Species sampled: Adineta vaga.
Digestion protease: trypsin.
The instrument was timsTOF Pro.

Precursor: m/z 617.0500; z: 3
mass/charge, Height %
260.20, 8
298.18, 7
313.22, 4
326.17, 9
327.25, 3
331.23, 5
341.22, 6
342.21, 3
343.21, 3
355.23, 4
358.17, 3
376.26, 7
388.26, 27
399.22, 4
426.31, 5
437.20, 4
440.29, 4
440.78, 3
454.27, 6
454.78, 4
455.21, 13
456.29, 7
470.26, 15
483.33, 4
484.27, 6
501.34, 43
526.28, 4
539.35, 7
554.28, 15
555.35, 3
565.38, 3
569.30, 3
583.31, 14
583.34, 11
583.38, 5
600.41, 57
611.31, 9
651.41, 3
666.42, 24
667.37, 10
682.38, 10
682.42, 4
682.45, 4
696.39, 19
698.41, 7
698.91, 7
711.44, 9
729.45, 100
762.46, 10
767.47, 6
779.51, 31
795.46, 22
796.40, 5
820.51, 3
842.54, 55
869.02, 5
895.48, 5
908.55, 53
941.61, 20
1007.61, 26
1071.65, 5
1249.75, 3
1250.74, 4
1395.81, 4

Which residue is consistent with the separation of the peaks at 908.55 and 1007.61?
The peaks are 99.06 apart, matching valine (V) with residue mass 99.07.

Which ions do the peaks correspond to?
- y(2) +LK, 260.20
- y(3) +A, 331.23
- y(4) +G, 388.26
- y(5) +L, 501.34
- y(6) +V, 600.41
- y(7) +E, 729.45
- y(8) +I, 842.54
- y(9) +V, 941.61
- y(13), 1395.81
- y(13)++, 698.41
- y(14)++ +K, 762.46
- b(6), 666.42
- b(7) +I, 779.51
- b(8) +E, 908.55
- b(9) +V, 1007.61
- b(11) +IE, 1249.75
- y(3)-H2O, 313.22
- y(6)-NH3, 583.38
- y(7)-H2O, 711.44
- int. PDI, 326.17
- int. VLGA, 341.22
- int. LGAL, 355.23
- int. EVLG, 399.22
- int. PDIE, 455.21
- int. PDIEV, 554.28
- int. PDIEVI, 667.37
- y(13)++ isotope, 698.91

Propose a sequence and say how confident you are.
1. IVIKPDIEVIEVLGALK - secure

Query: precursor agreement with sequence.
Calculated m/z: 617.0518; error: -2.9 ppm.

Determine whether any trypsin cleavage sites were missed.
Missed cleavages: none.